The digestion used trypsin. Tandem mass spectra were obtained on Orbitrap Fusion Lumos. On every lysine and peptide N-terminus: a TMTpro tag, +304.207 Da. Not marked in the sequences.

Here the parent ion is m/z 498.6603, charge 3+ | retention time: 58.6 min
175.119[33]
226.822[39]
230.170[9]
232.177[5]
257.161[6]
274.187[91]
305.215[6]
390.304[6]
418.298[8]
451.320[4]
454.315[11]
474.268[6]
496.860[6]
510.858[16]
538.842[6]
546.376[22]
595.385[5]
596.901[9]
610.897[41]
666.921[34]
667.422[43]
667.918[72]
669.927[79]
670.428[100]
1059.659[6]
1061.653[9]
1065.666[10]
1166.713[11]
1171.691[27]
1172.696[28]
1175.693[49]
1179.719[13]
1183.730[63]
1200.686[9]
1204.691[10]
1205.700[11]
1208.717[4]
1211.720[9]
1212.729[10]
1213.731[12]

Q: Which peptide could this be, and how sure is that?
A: LKGLAEVR
Est. probability: 0.99
Competing matches: none close

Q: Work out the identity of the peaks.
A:
ion	m/z
y1 +R	175.12
y2 +V	274.19
y4 +AE	474.27
y7++ +KGL	538.84
b1 +L	418.30
b3++ +KG	454.32
b4++ +L	510.86
b5++ +A	546.38
b6++ +E	610.90
y2-NH3	257.16
a1	390.30
tag ion	305.22

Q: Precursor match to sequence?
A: The theoretical m/z is 498.6602, which gives an error of +0.3 ppm.

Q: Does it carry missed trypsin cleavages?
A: The number of missed sites is 1: after K2.

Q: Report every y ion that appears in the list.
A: y1, y2, y4 and y7.